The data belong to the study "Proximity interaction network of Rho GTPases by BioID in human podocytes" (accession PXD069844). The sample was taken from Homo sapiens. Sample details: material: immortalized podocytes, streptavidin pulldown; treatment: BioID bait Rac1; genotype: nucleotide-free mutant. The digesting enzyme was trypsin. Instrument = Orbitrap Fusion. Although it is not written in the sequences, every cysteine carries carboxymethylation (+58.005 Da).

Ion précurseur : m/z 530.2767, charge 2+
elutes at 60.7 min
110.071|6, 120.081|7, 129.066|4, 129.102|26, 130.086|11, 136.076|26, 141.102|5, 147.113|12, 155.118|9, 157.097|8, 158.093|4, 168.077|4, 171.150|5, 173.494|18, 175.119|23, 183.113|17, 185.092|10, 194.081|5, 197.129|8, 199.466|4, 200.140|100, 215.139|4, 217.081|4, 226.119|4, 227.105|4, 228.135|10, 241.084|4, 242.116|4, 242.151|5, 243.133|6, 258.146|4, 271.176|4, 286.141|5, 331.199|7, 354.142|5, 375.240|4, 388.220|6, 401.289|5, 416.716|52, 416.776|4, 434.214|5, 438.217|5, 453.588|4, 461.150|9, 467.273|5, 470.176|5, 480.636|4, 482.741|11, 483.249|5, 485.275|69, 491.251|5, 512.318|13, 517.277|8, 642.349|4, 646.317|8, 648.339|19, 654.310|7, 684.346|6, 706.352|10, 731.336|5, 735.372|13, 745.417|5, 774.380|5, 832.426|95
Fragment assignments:
- y1-H2O, 129.10
- y1-NH3, 130.09
- imm Y, 136.08
- y1, 147.11
- PS-CO internal, 157.10
- PS internal, 185.09
- a2, 200.14
- b2, 228.14
- GPS internal, 242.12
- y3, 331.20
- y4, 388.22
- y8++, 416.72
- y5, 485.28
- y6, 648.34
- y7, 735.37
- y8, 832.43
Peptide candidates:
#1 NLPSYPGPSK (0.99)
Modified residues: none
Theoretical neutral mass: 1058.5397 Da
Precursor error: -0.8 ppm
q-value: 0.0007
Source protein: Ras GTPase-activating protein 3 (RASA3, Q14644)
Precursor neutral mass: 1058.539 Da
Order not shown by the fragments: N1-L2, P8-S9